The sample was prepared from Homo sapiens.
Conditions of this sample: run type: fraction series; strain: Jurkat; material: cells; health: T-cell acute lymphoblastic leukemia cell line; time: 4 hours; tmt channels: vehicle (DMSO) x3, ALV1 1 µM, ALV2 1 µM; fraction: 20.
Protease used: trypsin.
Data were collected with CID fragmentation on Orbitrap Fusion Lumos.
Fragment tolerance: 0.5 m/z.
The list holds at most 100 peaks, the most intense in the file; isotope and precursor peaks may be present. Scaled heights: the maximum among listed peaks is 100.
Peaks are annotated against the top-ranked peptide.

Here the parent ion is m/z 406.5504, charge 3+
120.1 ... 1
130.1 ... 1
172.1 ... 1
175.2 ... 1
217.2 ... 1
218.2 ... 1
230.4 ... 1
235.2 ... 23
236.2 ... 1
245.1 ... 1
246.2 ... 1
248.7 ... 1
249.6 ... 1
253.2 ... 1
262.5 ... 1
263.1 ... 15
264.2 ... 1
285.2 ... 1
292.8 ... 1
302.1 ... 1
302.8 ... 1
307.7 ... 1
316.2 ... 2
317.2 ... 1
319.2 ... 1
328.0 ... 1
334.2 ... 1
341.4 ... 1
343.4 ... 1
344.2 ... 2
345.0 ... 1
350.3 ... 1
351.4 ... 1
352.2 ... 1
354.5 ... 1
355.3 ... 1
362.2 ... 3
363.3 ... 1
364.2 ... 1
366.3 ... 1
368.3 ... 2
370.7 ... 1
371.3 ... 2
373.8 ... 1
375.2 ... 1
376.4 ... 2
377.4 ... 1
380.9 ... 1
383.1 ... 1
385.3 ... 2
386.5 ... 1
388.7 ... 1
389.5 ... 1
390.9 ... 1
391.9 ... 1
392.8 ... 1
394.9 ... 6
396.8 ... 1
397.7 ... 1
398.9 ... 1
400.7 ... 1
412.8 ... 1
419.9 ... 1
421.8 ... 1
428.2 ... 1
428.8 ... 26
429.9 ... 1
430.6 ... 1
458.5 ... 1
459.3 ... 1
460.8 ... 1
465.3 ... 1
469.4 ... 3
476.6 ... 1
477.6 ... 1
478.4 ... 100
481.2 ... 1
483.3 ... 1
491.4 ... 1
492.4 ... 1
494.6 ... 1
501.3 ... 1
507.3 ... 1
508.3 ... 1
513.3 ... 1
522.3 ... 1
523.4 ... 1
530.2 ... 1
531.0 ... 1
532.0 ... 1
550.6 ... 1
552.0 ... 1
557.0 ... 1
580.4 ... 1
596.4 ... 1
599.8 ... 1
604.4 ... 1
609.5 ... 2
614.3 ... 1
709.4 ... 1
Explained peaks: a_2 at 235.2; b_2 at 263.1; b_3 at 362.2; b_3 iso1 at 363.3; y_7+++ at 368.3; y_1 at 376.4; y_1 iso1 at 377.4; y_5++ at 428.8; y_6-H2O++ at 469.4; y_6++ at 478.4
Rank 1: DFVDHLDK[TMT6plex]
ID confidence: 0.99
Modifications: a TMT 6/10/11-plex tag on K8; Monoisotopic mass: 1216.6291 Da; Precursor mass error: +0.2 ppm; Matched intensity: 80%; Residues whose order the peaks leave open: D4-D7